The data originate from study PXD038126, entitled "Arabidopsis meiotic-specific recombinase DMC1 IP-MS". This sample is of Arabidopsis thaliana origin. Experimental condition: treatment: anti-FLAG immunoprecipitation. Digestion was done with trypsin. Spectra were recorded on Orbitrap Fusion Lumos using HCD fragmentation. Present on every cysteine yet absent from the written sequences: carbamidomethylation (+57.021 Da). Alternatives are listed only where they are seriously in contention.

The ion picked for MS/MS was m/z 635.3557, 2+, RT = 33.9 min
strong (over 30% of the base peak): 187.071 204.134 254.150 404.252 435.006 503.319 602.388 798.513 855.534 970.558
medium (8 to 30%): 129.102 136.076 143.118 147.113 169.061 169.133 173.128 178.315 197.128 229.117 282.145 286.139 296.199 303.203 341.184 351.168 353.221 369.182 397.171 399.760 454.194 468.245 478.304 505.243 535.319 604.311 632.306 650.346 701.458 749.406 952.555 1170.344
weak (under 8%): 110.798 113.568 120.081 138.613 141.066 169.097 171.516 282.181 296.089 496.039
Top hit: EGIDGPVVVTVGK (very high, 99%)
PTMs: none; Theoretical neutral mass: 1268.6976 Da; Precursor mass error: -0.6 ppm; Intensity explained: 73%; Cleavages seen: 11 of 12; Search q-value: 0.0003; Observed mass: 1268.697 Da; Residues the ladder does not order: E1-G2
Annotation:
- 970.558: y10+
- 855.534: y9+
- 404.252: y4+
- 798.513: y8+
- 254.150: internal GPV
- 187.071: b2+
- 503.319: y5+
- 602.388: y6+
- 204.134: y2+
- 303.203: y3+
- 169.061: b2-H2O+
- 169.133: internal PV-CO
- 701.458: y7+
- 397.171: b4-H2O+
- 454.194: b5-H2O+
- 282.145: b3-H2O+
- 129.102: y1-H2O+
- 147.113: y1+
- 399.760: y8++
- 353.221: internal GPVV
- 286.139: internal GID
- 952.555: y10-H2O+
- 296.199: internal PVV
- 197.128: internal PV
- 229.117: internal ID